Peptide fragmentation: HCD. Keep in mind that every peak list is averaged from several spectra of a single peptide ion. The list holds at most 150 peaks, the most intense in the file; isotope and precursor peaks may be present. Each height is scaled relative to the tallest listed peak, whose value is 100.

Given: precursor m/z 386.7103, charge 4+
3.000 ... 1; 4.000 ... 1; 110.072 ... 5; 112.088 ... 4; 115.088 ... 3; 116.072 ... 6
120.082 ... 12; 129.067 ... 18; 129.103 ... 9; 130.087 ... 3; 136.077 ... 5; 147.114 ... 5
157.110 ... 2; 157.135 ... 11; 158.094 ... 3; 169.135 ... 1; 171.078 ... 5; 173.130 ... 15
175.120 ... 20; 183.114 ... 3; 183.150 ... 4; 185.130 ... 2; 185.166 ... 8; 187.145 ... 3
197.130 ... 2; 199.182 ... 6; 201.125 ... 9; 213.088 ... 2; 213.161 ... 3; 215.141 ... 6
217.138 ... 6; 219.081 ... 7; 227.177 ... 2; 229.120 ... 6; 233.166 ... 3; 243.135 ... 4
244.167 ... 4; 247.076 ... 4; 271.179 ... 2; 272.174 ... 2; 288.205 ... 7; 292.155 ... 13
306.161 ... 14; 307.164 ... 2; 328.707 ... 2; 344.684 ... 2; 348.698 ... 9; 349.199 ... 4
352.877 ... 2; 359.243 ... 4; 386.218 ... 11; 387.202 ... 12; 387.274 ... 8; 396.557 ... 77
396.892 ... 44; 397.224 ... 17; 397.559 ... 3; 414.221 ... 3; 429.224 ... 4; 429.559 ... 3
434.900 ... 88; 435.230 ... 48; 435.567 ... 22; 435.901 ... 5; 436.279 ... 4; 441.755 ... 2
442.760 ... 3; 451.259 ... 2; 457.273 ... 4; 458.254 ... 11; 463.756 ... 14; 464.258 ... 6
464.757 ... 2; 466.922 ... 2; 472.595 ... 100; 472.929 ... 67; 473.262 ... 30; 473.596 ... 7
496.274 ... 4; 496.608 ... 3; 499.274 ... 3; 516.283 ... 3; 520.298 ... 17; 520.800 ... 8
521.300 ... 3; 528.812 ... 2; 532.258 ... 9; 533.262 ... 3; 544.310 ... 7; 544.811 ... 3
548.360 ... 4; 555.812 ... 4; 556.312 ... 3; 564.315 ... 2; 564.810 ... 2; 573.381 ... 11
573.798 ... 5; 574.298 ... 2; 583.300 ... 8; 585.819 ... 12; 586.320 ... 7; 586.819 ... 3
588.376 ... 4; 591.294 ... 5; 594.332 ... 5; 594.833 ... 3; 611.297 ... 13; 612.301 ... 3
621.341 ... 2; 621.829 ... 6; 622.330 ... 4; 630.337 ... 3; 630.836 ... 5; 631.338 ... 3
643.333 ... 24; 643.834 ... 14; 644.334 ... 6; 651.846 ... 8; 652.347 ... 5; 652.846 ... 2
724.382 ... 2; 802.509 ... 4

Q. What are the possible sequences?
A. GAIDMIVRRPEMR, probability 0.99

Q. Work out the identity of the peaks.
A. 112.088 Imm-R-17; 129.067 b2; 157.110 y1-18; 157.135 int. AI-28; 158.094 y1-17; 175.120 y1; 185.130 int. AI; 185.166 int. IV-28; 201.125 int. ID-28; 213.161 int. IV; 219.081 int. DM-28; 229.120 int. ID; 247.076 int. DM; 306.161 y2; 307.164 y2 iso1; 344.684 y5^2; 352.877 y8^3; 396.557 y9^3; 396.892 y9^3 iso1; 397.224 y9^3 iso2; 397.559 y9^3 iso3; 414.221 y6-17^2; 434.900 y10^3; 435.230 y10^3 iso1; 435.567 y10^3 iso2; 435.901 y10^3 iso3; 463.756 y7-17^2; 464.258 y7-17^2 iso1; 464.757 y7-17^2 iso2; 472.595 y11^3; 472.929 y11^3 iso1; 473.262 y11^3 iso2; 473.596 y11^3 iso3; 496.274 y12^3; 496.608 y12^3 iso1; 520.298 y8-17^2; 520.800 y8-17^2 iso1; 521.300 y8-17^2 iso2; 528.812 y8^2; 532.258 y4; 533.262 y4 iso1; 583.300 b6-18; 585.819 y9-17^2; 586.320 y9-17^2 iso1; 586.819 y9-17^2 iso2; 594.332 y9^2; 594.833 y9^2 iso1; 643.333 y10-17^2; 643.834 y10-17^2 iso1; 644.334 y10-17^2 iso2; 651.846 y10^2; 652.347 y10^2 iso1; 652.846 y10^2 iso2

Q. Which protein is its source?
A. Acetyl-coenzyme A carboxylase carboxyl transferase subunit beta (accD, P0A9Q5), residues 255 to 267.

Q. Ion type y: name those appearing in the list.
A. y1, y2, y4, y5, y8, y9, y10, y11 and y12.

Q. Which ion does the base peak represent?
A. Identity of m/z 472.595: y11^3 - the last 11 residues (IDMIVRRPEMR), charge 3+.